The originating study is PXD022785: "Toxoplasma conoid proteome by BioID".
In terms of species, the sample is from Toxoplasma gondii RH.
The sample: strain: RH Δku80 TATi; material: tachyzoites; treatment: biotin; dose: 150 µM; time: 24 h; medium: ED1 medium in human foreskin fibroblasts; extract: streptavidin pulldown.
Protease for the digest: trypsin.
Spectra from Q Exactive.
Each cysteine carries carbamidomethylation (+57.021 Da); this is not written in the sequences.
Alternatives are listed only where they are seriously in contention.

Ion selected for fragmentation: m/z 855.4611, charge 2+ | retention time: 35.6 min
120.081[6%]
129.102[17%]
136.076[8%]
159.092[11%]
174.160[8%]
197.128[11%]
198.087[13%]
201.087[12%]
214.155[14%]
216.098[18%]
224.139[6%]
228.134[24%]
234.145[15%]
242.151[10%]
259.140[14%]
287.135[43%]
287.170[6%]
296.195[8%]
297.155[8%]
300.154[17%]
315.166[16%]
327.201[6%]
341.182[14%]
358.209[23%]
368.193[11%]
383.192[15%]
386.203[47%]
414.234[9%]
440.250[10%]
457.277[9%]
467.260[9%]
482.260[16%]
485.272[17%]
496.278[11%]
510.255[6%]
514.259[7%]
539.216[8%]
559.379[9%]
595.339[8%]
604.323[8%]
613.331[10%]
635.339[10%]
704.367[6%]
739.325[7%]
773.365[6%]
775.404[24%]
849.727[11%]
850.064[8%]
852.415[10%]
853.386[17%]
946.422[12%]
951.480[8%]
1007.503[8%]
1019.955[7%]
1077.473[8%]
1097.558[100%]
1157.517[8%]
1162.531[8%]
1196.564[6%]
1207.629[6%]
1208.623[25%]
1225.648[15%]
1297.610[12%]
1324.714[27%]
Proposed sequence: ASGAVVQPYYDSLLVK [high, 90%]
Calculated monoisotopic mass: 1708.9036 Da
Precursor mass error: +2.4 ppm
Matched intensity: 44%
Bonds covered: 6 of 15
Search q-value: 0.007
Protein: pyruvate carboxylase (BN1205_032410, V4YQK1)
Residues: 596-611
Organism: Toxoplasma gondii
Measured neutral mass: 1708.908 Da
Cleavage: one end was not made by the enzyme
Assigned peaks:
386.203,b5
287.135,b4
1324.714,y11
1208.623,y10-NH3
228.134,int GAV
358.209,a5
216.098,b3
129.102,y1-H2O
485.272,b6
315.166,int SGAV
1225.648,y10
259.140,a4
198.087,b3-H2O
368.193,b5-H2O
613.331,b7
467.260,b6-H2O
559.379,y5
457.277,a6
136.076,imm(Y)
604.323,y10-H2O++
539.216,int PYYD
739.325,int PYYDSL
327.201,int VVQ
1207.629,y10-H2O